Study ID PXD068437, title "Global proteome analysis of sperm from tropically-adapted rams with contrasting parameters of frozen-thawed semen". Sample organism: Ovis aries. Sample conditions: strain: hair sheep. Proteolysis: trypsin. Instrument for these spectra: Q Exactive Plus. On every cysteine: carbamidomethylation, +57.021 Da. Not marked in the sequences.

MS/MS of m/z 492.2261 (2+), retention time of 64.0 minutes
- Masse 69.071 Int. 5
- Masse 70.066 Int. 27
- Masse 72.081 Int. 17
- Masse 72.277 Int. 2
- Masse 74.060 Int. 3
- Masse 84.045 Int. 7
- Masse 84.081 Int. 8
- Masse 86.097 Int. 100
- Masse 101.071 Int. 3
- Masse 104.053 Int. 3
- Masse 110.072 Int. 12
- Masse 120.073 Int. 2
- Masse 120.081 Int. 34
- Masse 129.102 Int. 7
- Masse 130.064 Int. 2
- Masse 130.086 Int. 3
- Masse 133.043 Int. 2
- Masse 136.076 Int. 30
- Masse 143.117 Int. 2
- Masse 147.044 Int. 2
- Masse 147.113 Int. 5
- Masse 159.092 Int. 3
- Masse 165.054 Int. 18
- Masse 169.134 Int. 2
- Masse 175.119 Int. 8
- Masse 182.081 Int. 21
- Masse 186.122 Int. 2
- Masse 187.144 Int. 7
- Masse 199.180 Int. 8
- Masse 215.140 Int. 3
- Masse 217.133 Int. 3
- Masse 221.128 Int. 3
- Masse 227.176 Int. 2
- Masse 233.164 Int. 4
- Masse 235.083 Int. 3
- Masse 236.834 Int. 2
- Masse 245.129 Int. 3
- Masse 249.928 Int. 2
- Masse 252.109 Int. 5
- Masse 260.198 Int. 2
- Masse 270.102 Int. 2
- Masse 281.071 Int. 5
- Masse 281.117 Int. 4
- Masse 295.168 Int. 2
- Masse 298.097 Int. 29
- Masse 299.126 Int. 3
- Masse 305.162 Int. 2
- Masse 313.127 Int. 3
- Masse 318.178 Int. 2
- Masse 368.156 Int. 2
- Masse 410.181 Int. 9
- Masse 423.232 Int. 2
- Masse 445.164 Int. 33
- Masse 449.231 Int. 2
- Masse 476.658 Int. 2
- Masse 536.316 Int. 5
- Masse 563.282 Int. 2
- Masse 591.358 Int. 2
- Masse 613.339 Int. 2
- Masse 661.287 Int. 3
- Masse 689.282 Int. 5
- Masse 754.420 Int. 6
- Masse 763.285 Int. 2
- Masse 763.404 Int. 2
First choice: CHFPFIY
How sure: moderate
Marked peaks:
70.066 immonium P
86.097 immonium L/I
110.072 immonium H
120.081 immonium F
133.043 a1
136.076 immonium Y
182.081 y1
217.133 internal-FP-28
245.129 internal-FP
270.102 a2
295.168 y2
298.097 b2
445.164 b3
661.287 a5
689.282 b5